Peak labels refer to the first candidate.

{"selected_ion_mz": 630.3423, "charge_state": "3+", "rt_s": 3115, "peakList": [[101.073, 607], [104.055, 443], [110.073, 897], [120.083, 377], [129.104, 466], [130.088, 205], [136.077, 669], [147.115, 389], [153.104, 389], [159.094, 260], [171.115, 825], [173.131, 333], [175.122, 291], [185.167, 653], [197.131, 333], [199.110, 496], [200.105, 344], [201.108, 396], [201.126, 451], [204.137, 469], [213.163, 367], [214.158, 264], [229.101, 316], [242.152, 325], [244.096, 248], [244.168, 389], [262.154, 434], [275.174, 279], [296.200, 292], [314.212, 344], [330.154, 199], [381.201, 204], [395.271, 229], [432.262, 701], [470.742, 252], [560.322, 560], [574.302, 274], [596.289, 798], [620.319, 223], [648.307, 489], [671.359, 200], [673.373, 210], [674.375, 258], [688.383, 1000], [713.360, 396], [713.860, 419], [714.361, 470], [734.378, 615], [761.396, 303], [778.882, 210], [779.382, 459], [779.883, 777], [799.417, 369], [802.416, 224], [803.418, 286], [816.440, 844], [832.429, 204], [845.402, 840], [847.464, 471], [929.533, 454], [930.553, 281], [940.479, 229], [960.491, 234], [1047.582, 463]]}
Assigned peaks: 101.073 a1, 136.077 imm(Y), 175.122 y1, 214.158 a2, 242.152 b2, 262.154 y2, 432.262 y4, 560.322 y5, 648.307 b5, 671.359 y6-17, 688.383 y6, 761.396 b6, 799.417 y7-17, 816.440 y7, 832.429 b7, 929.533 y8, 960.491 b8
Suggested sequence: QIDQYLAQLQQQGISR
Match probability: 98%
Could also be: -
Modified residues: none; Elemental formula: C81H133N25O27; Calculated mass: 1887.9803 Da; Precursor error: +13.1 ppm
Likely interfering peptide: TPMMWDIAHEVGQNAGK [z=3] - 147.115 y1, 199.110 b2, 204.137 y2, 275.174 y3, 330.154 b3, 574.302 y6, 673.373 y7, 802.416 y8

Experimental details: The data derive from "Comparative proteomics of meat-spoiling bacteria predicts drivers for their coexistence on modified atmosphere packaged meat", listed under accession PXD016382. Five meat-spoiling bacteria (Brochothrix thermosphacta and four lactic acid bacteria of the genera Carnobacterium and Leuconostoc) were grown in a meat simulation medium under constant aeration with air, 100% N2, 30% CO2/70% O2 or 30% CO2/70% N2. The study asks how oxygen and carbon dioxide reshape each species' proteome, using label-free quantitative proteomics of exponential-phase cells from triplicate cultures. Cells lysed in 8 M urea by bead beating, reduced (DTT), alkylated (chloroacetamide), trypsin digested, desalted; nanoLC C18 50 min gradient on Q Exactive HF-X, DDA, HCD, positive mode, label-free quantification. Sample conditions: material: bacterial cells; medium: meat simulation medium; time: exponential growth phase. For digestion, trypsin was used. Instrument = Q Exactive HF-X; fragmentation = HCD.